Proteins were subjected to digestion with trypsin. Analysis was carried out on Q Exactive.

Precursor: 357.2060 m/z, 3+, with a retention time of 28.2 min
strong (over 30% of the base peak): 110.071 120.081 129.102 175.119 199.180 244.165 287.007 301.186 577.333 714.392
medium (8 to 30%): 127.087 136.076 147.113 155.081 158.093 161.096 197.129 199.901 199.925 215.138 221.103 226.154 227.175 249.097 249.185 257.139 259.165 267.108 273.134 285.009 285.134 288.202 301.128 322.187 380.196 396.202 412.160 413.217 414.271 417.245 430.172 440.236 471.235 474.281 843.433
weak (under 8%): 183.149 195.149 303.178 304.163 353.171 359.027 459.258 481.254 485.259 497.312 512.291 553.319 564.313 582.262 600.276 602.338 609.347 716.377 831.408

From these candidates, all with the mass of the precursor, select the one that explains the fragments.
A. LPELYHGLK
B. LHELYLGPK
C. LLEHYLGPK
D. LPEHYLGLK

Option: C; peptide: LLEHYLGPK. Totals of matched b and y ions: 1 for A, 6 for B, 8 for C and 1 for D.

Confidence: very strong, 99%
Peak labels: 110.071: imm(H); 129.102: y1-H2O; 136.076: imm(Y); 147.113: y1; 199.180: a2; 226.154: y2-H2O; 227.175: b2; 244.165: y2; 301.186: y3; 412.160: EHY-H2O internal; 413.217: y7-H2O^2; 414.271: y4; 430.172: EHY internal; 471.235: HYLG internal; 577.333: y5; 714.392: y6; 843.433: y7